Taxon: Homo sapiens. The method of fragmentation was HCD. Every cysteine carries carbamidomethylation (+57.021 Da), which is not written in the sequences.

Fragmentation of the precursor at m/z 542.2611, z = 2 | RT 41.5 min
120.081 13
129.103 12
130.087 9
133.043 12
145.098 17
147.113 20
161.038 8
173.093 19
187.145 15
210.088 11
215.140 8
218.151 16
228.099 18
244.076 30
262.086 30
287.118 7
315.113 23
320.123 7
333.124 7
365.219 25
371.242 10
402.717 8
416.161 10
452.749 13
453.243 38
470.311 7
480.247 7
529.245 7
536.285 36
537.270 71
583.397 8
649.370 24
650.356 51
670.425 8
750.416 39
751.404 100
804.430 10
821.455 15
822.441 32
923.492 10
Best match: CTATLGN[Deamidated]FAK [confident, 99%]
Monoisotopic mass: 1082.5066 Da; Error: +0.9 ppm; Explained intensity: 75%; Backbone bonds with an ion: 9 of 9; Protein: Small ribosomal subunit protein uS5 (RPS2, P15880); Stretches of unproven order: none
Marked peaks: 120.08 is imm. F, 129.10 is y1-H2O, 130.09 is y1-NH3, 133.04 is a1, 145.10 is internal TA-CO, 147.11 is y1, 173.09 is internal TA, 187.15 is internal TL-CO, 215.14 is internal TL, 218.15 is y2, 244.08 is b2-H2O, 262.09 is b2, 315.11 is b3-H2O, 320.12 is internal GN[Deamidated]F, 333.12 is b3, 365.22 is y3, 402.72 is y8-H2O++, 416.16 is b4-H2O, 453.24 is y9-H2O++, 480.25 is y4, 529.25 is b5-H2O, 537.27 is y5, 650.36 is y6, 751.40 is y7, 804.43 is y8-H2O, 822.44 is y8, 923.49 is y9